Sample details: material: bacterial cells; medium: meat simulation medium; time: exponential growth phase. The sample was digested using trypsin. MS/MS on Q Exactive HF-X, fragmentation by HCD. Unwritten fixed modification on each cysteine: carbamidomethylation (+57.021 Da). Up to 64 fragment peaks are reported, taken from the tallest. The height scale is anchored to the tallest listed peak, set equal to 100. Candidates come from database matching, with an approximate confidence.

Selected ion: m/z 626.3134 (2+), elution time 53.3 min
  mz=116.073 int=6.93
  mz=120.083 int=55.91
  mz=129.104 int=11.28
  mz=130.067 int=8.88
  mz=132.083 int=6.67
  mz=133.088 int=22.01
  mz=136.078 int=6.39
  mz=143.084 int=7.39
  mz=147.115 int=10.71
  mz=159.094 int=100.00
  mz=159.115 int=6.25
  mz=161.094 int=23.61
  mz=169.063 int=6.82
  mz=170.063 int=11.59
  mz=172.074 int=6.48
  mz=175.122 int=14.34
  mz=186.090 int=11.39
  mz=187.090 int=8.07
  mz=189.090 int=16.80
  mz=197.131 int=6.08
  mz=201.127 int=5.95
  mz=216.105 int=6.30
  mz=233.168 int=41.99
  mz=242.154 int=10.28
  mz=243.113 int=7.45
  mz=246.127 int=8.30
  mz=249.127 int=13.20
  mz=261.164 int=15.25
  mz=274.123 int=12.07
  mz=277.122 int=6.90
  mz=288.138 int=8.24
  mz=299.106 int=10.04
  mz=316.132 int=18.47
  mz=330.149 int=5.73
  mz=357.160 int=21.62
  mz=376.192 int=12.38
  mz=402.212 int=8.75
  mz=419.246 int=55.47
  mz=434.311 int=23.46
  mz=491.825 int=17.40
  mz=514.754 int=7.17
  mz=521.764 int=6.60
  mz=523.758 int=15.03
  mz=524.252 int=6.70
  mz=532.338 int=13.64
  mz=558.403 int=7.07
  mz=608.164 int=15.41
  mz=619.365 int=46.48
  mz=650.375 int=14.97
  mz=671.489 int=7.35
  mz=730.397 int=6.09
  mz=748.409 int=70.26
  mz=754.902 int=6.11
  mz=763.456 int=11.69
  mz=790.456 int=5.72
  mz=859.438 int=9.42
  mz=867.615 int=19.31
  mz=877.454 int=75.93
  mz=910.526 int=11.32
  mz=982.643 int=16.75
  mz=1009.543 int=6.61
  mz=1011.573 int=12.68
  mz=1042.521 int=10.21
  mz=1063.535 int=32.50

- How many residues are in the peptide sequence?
  Residues: 10.

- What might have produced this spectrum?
  TSWEESLPFR (0.99)

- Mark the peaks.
  * 120.083 = immonium F
* 159.094 = immonium W
* 161.094 = a2
* 175.122 = y1
* 189.090 = b2
* 201.127 = int(SL)
* 246.127 = int(SW-CO)
* 274.123 = int(SW)
* 288.138 = int(WE-CO)
* 316.132 = int(WE)
* 357.160 = b3-H2O
* 419.246 = y3
* 523.758 = y8-NH3^2
* 619.365 = y5
* 730.397 = y6-H2O
* 748.409 = y6
* 859.438 = y7-H2O
* 877.454 = y7
* 1063.535 = y8

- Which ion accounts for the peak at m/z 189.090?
  m/z 189.090 is identified as b2, representing the first 2 residues (TS), charge 1+.